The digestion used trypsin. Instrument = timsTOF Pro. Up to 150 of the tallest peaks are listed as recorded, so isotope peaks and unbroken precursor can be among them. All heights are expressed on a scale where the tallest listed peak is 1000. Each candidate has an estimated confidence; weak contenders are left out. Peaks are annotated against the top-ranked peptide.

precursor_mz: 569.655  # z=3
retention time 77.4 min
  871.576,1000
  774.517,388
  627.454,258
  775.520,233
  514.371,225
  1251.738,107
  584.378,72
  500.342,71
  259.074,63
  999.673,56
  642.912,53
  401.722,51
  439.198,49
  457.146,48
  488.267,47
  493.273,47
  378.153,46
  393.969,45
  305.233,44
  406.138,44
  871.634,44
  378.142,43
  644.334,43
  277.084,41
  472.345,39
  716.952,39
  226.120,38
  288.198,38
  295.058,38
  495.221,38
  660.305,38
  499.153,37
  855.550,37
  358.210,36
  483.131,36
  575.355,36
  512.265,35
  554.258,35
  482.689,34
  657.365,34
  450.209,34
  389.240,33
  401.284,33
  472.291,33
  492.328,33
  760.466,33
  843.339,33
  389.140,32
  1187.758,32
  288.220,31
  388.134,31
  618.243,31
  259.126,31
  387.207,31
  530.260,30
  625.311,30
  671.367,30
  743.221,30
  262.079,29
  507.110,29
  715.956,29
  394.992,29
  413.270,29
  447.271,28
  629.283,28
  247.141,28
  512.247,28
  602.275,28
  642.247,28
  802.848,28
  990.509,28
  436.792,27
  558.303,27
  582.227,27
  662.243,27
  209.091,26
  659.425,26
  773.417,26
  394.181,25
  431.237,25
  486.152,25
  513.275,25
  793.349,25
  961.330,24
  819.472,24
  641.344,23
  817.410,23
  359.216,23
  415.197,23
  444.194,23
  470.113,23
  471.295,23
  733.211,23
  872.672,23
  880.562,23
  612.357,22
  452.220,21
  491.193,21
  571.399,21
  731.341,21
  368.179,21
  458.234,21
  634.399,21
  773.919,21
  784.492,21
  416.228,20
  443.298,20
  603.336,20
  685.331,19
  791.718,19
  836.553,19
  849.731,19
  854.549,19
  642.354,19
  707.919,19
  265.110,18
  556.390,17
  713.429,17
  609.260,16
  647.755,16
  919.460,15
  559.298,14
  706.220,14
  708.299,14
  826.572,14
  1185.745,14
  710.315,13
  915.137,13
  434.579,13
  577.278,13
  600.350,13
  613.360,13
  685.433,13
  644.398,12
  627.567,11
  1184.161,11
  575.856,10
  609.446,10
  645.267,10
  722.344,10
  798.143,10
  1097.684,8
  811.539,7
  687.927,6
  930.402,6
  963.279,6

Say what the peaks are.
| m/z | ion |
|---|---|
| 288.198 | y2+ |
| 401.284 | y3+ |
| 514.371 | y4+ |
| 627.454 | y5+ |
| 774.517 | y6+ |
| 871.576 | y7+ |
| 999.673 | y8+ |
| 500.342 | y8++ |
| 715.956 | y12++ |
| 277.084 | b2+ |
| 708.299 | b6+ |
| 854.549 | y7-NH3+ |
| 259.074 | b2-H2O+ |
| 406.138 | b3-H2O+ |
| 530.260 | b5-CH4SO+ |
| 358.210 | internal PFL |
| 394.181 | internal M[+15.9949]FV |
| 471.295 | internal PFLL |
| 584.378 | internal PFLLL |
| 775.520 | y6+ iso1 |

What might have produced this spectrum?
  EM[+15.9949]FVANKPFLLLIR, strong, 90%

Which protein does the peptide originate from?
Antithrombin-III (antithrombin, Q9PTA8, Salmo salar), residues 420 to 433; number of other genes with the same peptide: 1.

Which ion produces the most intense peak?
m/z 871.576 is y7+: the last 7 residues (PFLLLIR), charge 1+.

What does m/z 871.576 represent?
At m/z 871.576: y7+, corresponding to the last 7 residues (PFLLLIR), charge 1+.